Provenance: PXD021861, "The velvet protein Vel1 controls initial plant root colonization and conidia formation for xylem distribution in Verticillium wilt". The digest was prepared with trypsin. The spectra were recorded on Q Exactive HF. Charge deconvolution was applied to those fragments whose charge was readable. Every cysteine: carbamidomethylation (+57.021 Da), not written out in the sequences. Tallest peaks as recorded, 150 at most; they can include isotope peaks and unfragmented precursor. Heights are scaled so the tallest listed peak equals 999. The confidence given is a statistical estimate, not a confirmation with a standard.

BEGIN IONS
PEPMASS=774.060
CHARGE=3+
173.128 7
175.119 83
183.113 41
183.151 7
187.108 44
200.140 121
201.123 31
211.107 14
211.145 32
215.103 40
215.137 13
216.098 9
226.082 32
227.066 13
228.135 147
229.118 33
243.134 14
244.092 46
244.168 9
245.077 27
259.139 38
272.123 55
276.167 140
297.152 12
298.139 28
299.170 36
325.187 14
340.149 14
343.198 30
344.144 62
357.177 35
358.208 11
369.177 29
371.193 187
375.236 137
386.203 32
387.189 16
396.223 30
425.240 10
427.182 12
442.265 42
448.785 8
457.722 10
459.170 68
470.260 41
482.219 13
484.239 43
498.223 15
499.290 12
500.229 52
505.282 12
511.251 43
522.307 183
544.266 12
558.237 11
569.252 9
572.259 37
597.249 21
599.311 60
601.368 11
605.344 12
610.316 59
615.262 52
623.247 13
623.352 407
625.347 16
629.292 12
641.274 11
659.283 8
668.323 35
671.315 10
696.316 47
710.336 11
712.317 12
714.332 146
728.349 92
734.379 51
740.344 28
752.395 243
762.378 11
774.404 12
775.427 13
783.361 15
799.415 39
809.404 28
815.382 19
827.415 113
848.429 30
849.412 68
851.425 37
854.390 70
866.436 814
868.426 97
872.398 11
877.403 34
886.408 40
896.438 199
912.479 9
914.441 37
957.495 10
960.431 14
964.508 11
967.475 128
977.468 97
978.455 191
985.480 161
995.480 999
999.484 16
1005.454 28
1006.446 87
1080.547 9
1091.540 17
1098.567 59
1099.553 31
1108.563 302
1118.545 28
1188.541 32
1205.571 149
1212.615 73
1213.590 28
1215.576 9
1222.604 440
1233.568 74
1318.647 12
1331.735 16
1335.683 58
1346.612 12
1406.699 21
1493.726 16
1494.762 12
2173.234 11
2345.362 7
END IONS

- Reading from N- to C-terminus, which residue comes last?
  Arginine [R].

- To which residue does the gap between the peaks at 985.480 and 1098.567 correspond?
  That is a gap of 113.087, so it matches leucine or isoleucine (L/I) (residue mass 113.084).

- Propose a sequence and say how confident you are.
  VGVDVEDISAINIENETFVTR
Confidence: confident

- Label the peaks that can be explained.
  175.119: y1
276.167: y2
375.236: y3
522.307: y4
623.352: y5
752.395: y6
866.436: y7
995.480: y8
1108.563: y9
1222.604: y10
1335.683: y11
371.193: b4
470.260: b5
599.311: b6
714.332: b7
827.415: b8
914.441: b9
985.480: b10
1098.567: b11
1212.615: b12
259.139: y2-NH3
358.208: y3-NH3
505.282: y4-NH3
605.344: y5-H2O
734.379: y6-H2O
848.429: y7-H2O
849.412: y7-NH3
977.468: y8-H2O
978.455: y8-NH3
1091.540: y9-NH3
1205.571: y10-NH3
696.316: b7-H2O
809.404: b8-H2O
896.438: b9-H2O
967.475: b10-H2O
1080.547: b11-H2O
343.198: a4
442.265: a5
799.415: a8
957.495: a10
173.128: int IS-CO
183.113: int IS-H2O
187.108: int VD-CO
200.140: int IN-CO
201.123: int IS
211.107: int VE-H2O
215.103: int VD
215.137: int IE-CO
216.098: int EN-CO
226.082: int EN-H2O
227.066: int ED-H2O
228.135: int IN
229.118: int VE
243.134: int IE
244.092: int EN
245.077: int ED
272.123: int GVD
299.170: int AIN
344.144: int DVE
357.177: int NIE
386.203: int SAIN
387.189: int DISA
459.170: int DVED

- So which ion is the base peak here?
  Ion y8 is the peak at m/z 995.480: the last 8 residues (ENETFVTR), charge 1+.